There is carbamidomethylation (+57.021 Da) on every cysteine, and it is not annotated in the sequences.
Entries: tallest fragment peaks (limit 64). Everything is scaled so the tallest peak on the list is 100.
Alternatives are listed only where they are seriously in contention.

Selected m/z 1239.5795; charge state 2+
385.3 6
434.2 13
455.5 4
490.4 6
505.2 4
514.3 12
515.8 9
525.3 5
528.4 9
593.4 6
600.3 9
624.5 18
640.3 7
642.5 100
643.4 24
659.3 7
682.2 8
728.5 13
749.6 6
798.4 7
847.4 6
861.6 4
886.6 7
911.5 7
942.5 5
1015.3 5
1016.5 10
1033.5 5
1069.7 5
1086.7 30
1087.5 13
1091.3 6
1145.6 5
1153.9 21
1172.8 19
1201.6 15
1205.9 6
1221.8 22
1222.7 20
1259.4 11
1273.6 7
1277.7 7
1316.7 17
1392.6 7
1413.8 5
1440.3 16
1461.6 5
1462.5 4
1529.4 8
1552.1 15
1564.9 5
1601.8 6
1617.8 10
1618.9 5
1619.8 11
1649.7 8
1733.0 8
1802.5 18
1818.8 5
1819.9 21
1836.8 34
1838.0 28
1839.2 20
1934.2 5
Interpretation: AVSSNSLSDATEDDSLEDPRLEK, 90%
Chemical formula: C100H164N28O45
Monoisotopic mass: 2477.1405 Da
Matched intensity: 52%
Cleavages seen: 9 of 22
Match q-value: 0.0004
Observed mass: 2477.144 Da
Assigned peaks: 642.5 -> y5; 886.6 -> y7; 1086.7 -> y9; 1201.6 -> y10; 1316.7 -> y11; 1617.8 -> y14; 1733.0 -> y15; 1819.9 -> y16; 659.3 -> b7; 861.6 -> b9; 1033.5 -> b11; 1277.7 -> b13; 1392.6 -> b14; 1836.8 -> b18; 624.5 -> y5-H2O; 1069.7 -> y9-NH3; 728.5 -> b8-H2O; 1016.5 -> b11-NH3; 1145.6 -> b12-NH3; 1461.6 -> b15-H2O; 1818.8 -> b18-H2O; 528.4 -> y4-NH3 or b6-H2O; 643.4 -> y5 isotope; 1462.5 -> b15-H2O isotope; 1618.9 -> y14 isotope; 1838.0 -> b18 isotope

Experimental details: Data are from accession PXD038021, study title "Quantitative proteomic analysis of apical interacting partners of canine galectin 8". Organism(s): Canis lupus familiaris. The sample: treatment: GST-galectin 8 pull-down; extract: apical biotinylation and two-step affinity purification. Cleavage enzyme: trypsin. Setup: LTQ Orbitrap Elite, CID. Fragments were measured at unit resolution, so match them within 0.5 m/z.